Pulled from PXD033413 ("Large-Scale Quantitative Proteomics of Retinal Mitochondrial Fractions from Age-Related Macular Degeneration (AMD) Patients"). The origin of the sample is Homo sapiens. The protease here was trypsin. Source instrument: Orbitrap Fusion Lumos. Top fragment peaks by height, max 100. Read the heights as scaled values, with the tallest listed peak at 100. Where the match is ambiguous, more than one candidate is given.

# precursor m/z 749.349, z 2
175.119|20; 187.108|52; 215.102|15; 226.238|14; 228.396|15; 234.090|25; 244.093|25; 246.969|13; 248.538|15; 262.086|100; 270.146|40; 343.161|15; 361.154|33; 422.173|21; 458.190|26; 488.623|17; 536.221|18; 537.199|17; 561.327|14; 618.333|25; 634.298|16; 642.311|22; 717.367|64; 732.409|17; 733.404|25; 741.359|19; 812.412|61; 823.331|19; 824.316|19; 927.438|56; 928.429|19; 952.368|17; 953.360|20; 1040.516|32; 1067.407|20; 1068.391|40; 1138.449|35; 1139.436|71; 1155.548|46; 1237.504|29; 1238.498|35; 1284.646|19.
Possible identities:
  DVQDLDGGKEHER	near certain
Bond coverage: 7 of 12 | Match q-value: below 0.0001 | Neutral mass: 1496.683 Da | Residues whose order the peaks leave open: D1-V2, G7-K9, E10-E12
Interpreted peaks: y1 +R (175.119) | y7 (812.412) | y8 +D (927.438) | y9 +L (1040.516) | y10 +D (1155.548) | y11++ +Q (642.311) | b2 +DV (215.102) | b3 +Q (343.161) | b4 +D (458.190) | b9 (928.429) | a2 (187.108)
Probably mixed in: TC(+57.02)VADESAENC(+57.02)DK, 2+, precursor 749.79. Ions: b2 (262.086) | b3 (361.154) | y3 (422.173) | y7 (823.331) | y8 (952.368) | y11 (1237.504)